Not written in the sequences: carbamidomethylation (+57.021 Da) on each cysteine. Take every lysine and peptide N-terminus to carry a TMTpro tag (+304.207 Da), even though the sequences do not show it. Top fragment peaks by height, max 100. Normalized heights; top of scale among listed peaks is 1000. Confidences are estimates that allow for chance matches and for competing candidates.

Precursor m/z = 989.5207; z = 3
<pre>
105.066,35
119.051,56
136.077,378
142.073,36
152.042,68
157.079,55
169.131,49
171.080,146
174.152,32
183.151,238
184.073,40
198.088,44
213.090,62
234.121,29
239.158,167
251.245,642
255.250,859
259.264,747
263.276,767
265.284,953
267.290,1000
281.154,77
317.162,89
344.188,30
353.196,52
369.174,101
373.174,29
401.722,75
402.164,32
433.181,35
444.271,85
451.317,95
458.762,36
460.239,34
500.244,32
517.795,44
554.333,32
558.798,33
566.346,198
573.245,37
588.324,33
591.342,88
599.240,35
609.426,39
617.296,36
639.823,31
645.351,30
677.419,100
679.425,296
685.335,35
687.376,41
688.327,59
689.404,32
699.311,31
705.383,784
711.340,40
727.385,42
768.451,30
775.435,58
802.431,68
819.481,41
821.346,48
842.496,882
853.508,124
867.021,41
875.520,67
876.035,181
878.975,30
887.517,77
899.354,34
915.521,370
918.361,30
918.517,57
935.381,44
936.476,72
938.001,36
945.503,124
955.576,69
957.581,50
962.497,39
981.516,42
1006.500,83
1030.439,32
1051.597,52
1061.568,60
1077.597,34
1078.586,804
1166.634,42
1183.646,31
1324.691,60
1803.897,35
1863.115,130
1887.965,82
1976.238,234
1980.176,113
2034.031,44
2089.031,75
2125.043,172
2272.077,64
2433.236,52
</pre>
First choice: ANTNPLYPDFSTSANNIYIDK
Match confidence: near certain
Mods: only the fixed ones
Molecular formula: C121[13C]14H206N28[15N]4O42
Precursor error: +2.8 ppm
Explained intensity: 33%
Peptide ends: one end was not made by the enzyme
Residues the ladder does not order: A1-T3, P8-A14
Ions assigned: [(136.08, "Y immonium"), (451.32, "y1"), (566.35, "y2"), (591.34, "b3"), (679.43, "y3"), (687.38, "b4-18"), (705.38, "b4"), (802.43, "b5"), (842.50, "y4"), (915.52, "b6"), (936.48, "y14-17^2+"), (955.58, "y5"), (1051.60, "y6-18"), (1061.57, "b7-17"), (1078.59, "b7"), (1166.63, "y7-17"), (1183.65, "y7"), (1324.69, "y9-17"), (2034.03, "y15-18"), (2125.04, "b17")]

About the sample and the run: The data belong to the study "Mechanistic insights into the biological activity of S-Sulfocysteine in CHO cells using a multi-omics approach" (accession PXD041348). Organism(s): Cricetulus griseus. Recorded for this sample: run type: fraction series; strain: CHO-K1 GS; material: cells; extract: tryptic peptides, high pH reversed-phase fraction; fraction: fraction 3. Digestion: trypsin. Spectra from timsTOF Pro.